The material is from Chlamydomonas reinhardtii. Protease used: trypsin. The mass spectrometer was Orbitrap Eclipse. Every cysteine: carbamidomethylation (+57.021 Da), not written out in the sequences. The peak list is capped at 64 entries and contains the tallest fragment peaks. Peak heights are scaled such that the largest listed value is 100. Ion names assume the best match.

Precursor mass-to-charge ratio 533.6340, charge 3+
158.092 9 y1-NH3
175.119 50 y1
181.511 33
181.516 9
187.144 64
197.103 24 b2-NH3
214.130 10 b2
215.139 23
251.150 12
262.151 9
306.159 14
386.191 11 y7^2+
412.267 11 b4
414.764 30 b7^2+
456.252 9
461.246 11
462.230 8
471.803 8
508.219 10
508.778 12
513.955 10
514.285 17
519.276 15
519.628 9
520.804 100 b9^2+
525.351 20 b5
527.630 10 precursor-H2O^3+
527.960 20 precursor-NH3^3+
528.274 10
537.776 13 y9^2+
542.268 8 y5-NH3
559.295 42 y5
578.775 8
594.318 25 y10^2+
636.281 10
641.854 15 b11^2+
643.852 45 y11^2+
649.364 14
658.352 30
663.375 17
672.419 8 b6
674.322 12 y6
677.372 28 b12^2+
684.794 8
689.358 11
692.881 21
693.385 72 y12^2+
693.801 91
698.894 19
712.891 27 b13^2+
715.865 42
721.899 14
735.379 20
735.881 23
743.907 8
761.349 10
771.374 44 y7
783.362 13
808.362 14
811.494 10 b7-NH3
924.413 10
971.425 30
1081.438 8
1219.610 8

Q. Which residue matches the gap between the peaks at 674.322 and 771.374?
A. The peaks are 97.052 apart, matching proline (P) with residue mass 97.053.

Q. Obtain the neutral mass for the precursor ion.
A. (m/z − 1.00728) × 3 = 1597.880 Da.

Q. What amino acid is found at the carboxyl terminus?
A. Arginine (R).

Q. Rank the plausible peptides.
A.
1) GRVVLFRPDQNAAR (confident)
Apparently also in the isolation window: TLDDGKYTAQSDMR, 3+, precursor 534.25. Ions: 215.139 b2, 306.159 y2, 508.219 y4, 636.281 y5, 808.362 y7, 971.425 y8